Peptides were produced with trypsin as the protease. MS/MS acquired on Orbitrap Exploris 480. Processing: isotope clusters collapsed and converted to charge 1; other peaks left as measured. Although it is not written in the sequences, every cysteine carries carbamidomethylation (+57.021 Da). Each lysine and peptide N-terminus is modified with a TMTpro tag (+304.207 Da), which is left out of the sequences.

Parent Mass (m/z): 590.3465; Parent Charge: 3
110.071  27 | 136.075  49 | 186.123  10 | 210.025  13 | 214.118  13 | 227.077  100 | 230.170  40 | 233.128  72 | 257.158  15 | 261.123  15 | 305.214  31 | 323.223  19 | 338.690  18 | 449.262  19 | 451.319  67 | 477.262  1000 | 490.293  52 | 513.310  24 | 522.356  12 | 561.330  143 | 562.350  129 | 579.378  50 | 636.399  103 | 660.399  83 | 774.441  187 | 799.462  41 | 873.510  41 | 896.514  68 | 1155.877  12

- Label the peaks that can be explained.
  136.075 imm Y | 186.123 internal VN-CO | 214.118 internal VN | 233.128 internal PY-CO | 261.123 internal PY | 305.214 whole tag | 451.319 y1 | 490.293 b2 | 522.356 y2 | 561.330 b3 | 562.350 y3-NH3 | 579.378 y3 | 636.399 y4 | 660.399 b4 | 774.441 b5 | 799.462 y5 | 873.510 b6 | 896.514 y6

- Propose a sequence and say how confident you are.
  NAAVNVPYGGAK
Confidence: 0.99

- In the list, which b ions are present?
  b2, b3, b4, b5 and b6.